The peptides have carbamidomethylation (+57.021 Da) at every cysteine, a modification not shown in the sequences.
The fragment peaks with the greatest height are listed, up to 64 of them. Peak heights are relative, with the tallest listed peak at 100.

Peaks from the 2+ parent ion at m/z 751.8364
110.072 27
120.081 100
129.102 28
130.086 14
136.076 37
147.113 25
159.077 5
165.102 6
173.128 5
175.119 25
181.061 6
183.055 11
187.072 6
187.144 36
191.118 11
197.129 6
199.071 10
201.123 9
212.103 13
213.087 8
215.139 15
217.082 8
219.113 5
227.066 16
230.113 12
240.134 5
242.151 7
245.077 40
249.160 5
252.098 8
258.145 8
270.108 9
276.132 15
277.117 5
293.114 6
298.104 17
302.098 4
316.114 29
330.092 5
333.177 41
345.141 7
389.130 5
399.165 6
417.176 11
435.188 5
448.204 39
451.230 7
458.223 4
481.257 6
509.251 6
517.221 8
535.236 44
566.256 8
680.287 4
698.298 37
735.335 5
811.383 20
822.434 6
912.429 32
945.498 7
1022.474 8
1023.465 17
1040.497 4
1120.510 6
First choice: EDAFQTLYSDGEK
Reliability: very strong, 99%
PTMs: none
Mass error: +0.7 ppm
Share of listed intensity explained: 75%
Cleavages seen: 10 of 12
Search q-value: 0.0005
Labelled peaks:
| m/z | ion |
|---|---|
| 147.11 | y1+ |
| 333.18 | y3+ |
| 448.20 | y4+ |
| 535.24 | y5+ |
| 698.30 | y6+ |
| 811.38 | y7+ |
| 912.43 | y8+ |
| 1040.50 | y9+ |
| 245.08 | b2+ |
| 316.11 | b3+ |
| 129.10 | y1-H2O+ |
| 130.09 | y1-NH3+ |
| 258.15 | y2-H2O+ |
| 517.22 | y5-H2O+ |
| 680.29 | y6-H2O+ |
| 1022.47 | y9-H2O+ |
| 1023.47 | y9-NH3+ |
| 227.07 | b2-H2O+ |
| 298.10 | b3-H2O+ |
| 217.08 | a2+ |
| 159.08 | internal DA-CO |
| 187.07 | internal DA |
| 187.14 | internal TL-CO |
| 191.12 | internal AF-CO |
| 197.13 | internal TL-H2O |
| 212.10 | internal QT-H2O |
| 215.14 | internal TL |
| 219.11 | internal AF |
| 230.11 | internal QT |
| 276.13 | internal FQ |
| 302.10 | internal DGE |
| 389.13 | internal SDGE |
| 120.08 | immonium F |
| 136.08 | immonium Y |

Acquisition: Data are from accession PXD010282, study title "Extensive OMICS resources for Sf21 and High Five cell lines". Organisms in this study: Spodoptera frugiperda and Trichoplusia ni. Sample conditions: strain: Sf21; material: cells; extract: tryptic peptides, high pH reversed-phase prefractionated; method: MaxQuant Andromeda peak list, HCD FTMS. Proteins were digested with trypsin. Note that fragments of known charge are reported as if singly charged.